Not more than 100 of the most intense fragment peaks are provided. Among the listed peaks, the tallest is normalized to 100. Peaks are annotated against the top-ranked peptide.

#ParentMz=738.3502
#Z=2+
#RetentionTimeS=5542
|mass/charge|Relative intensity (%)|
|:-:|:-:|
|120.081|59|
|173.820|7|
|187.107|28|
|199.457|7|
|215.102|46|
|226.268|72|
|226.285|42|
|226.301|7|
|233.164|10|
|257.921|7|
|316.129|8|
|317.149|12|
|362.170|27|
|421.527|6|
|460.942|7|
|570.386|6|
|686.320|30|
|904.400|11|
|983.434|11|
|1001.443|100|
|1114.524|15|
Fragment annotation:
- 120.081: imm F
- 187.107: a2
- 215.102: b2
- 316.129: int(PW[+31.9898])
- 362.170: b3
- 686.320: y5
- 904.400: y6
- 1001.443: y7
- 1114.524: y8
Interpretation: DVFLPW[+31.9898]YNAYR (0.90)
Elemental formula: C71H94N16O19 | Monoisotopic mass: 1474.6881 Da | Precursor error: -1.5 ppm | Bond coverage: 5 of 10

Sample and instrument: The study's record names Synechocystis sp. PCC 6803 and Chlamydomonas reinhardtii. Sample details: extract: co-immunoprecipitation eluate, in-gel trypsin digest. Digestion was done with trypsin. Acquired with HCD fragmentation.